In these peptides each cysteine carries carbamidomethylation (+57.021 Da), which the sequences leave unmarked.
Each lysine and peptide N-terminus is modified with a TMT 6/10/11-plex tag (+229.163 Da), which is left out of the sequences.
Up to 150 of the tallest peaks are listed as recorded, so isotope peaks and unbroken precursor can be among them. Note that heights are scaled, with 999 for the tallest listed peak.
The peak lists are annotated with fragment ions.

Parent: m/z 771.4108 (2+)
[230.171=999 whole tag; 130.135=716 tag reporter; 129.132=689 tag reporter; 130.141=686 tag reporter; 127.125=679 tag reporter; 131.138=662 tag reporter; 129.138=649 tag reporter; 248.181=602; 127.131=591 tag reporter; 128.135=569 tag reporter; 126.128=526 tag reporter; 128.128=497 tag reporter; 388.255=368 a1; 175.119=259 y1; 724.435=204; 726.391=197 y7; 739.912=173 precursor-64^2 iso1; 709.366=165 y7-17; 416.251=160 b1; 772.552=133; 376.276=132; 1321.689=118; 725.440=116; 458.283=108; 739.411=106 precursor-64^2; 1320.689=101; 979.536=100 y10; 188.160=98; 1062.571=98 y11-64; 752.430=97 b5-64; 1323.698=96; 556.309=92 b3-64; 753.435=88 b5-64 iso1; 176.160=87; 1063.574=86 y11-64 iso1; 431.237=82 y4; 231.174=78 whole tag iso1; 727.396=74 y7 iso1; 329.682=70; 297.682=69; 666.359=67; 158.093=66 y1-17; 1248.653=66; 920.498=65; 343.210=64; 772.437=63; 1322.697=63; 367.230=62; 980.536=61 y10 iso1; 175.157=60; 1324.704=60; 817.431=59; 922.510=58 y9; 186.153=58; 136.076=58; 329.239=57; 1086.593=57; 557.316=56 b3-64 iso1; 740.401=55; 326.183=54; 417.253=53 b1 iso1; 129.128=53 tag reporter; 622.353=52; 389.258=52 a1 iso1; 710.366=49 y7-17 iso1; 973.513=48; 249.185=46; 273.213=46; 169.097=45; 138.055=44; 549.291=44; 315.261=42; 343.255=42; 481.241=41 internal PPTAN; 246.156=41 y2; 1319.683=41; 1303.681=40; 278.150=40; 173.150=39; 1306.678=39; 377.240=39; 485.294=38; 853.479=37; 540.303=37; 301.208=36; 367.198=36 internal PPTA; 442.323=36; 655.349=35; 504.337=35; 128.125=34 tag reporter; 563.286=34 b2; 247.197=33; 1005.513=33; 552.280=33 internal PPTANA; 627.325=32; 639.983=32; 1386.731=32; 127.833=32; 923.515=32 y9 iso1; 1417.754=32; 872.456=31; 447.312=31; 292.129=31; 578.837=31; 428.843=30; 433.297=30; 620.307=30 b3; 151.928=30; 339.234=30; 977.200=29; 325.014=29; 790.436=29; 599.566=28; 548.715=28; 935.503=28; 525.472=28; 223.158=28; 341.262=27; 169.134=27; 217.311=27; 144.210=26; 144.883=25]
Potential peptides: {"WM(+15.99)GPVPPTANAR": "secure"}
Modified residues: oxidation on M2 | Calculated monoisotopic mass: 1540.8023 Da | Precursor mass error: +3.1 ppm | Share of listed intensity explained: 69% | Cleavages seen: 7 of 11 | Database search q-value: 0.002 | Precursor neutral mass: 1540.807 Da | Stretches of unproven order: P4-V5, P6-T8, A9-N10

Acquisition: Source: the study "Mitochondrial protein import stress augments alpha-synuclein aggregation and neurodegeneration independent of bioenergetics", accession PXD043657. Organism: Mus musculus. Triton X-100 insoluble spinal cord fraction, EasyPep trypsin/Lys-C digestion, TMT labelling, pooled, high-pH reversed-phase fractionation into 8 fractions, 135 min nanoLC gradient, Orbitrap Fusion Lumos, MS2 at 50k resolution. The sample: material: spinal cord, Triton X-100 insoluble fraction; extract: 0.5% Triton X-100 insoluble fraction. Digest: trypsin. Mass spectrometer used: Orbitrap Fusion Lumos.